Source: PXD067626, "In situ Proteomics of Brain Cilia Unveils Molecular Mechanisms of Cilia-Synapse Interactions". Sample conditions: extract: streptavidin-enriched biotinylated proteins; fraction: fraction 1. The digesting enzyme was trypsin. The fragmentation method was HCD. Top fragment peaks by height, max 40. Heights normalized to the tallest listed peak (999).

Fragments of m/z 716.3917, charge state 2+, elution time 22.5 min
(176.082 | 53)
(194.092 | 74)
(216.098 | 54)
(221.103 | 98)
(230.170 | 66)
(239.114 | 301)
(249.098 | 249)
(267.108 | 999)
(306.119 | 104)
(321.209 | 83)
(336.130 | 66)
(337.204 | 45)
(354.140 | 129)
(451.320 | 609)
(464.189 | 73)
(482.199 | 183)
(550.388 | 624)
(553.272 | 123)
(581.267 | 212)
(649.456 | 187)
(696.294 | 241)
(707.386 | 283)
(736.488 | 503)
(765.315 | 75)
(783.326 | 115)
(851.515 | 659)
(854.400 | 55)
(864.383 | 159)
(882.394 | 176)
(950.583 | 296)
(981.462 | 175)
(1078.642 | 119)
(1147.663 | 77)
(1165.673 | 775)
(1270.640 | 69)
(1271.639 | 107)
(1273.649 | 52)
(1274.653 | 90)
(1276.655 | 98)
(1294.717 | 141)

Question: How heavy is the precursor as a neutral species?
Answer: It is 1430.769 Da, since (m/z − 1.00728) × 2 gives that value.

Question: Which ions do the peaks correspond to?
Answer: 216.10 is internal SQ, 239.11 is a(2), 249.10 is b(2)-H2O, 267.11 is b(2), 336.13 is b(3)-H2O, 354.14 is b(3), 451.32 is y(1), 464.19 is b(4)-H2O, 482.20 is b(4), 550.39 is y(2), 553.27 is a(5), 581.27 is b(5), 649.46 is y(3), 696.29 is b(6), 707.39 is parent-H2O^2, 736.49 is y(4), 765.32 is b(7)-H2O, 783.33 is b(7), 851.52 is y(5), 854.40 is a(8), 864.38 is b(8)-H2O, 882.39 is b(8), 950.58 is y(6), 981.46 is b(9), 1078.64 is y(7), 1147.66 is y(8)-H2O, 1165.67 is y(8), 1294.72 is y(9)

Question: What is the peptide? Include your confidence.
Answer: HESQVDSVVK[+304.2071]
Match confidence: 99%

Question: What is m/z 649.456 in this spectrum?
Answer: That's y(3) at m/z 649.456, in other words the last 3 residues (VVK), charge 1+.